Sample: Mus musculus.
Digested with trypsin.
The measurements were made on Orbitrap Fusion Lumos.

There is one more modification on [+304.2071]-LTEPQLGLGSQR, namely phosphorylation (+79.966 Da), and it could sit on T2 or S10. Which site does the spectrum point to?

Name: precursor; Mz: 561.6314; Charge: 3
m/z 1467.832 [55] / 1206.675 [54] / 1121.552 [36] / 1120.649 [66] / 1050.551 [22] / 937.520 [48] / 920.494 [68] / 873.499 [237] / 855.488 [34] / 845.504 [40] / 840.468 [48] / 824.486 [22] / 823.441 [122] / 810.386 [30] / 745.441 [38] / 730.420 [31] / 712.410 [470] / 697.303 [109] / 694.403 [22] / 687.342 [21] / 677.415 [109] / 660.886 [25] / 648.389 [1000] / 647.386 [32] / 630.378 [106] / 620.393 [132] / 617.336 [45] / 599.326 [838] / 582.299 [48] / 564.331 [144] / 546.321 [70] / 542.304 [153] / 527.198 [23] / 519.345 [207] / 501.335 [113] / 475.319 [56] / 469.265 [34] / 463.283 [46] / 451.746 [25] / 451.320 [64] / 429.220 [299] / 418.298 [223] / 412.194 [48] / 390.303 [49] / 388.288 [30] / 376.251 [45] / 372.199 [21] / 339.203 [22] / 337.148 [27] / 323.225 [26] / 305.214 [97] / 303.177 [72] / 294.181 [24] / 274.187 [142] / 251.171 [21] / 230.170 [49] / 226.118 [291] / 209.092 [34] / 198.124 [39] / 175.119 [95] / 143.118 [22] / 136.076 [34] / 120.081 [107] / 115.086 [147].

The residue carrying it is S10: [+304.2071]-LTEPQLGLGS[+79.9663]QR. Ion evidence (b(2) at 519.345, b(3) at 648.389 and b(5) at 873.499) fits S10, not T2.

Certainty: very strong
What each peak is: 175.119: y(1); 198.124: int(PQ-CO); 226.118: int(PQ); 303.177: y(2); 305.214: tag ion; 339.203: int(PQL); 372.199: y(3)-H3PO4; 390.303: a(1); 418.298: b(1); 429.220: y(4)-H3PO4; 469.265: y(9)-H3PO4++; 501.335: b(2)-H2O; 519.345: b(2); 527.198: y(4); 542.304: y(5)-H3PO4; 599.326: y(6)-H3PO4; 620.393: a(3); 630.378: b(3)-H2O; 648.389: b(3); 697.303: y(6); 712.410: y(7)-H3PO4; 745.441: b(4); 810.386: y(7); 840.468: y(8)-H3PO4; 845.504: a(5); 855.488: b(5)-H2O; 873.499: b(5); 937.520: y(9)-H3PO4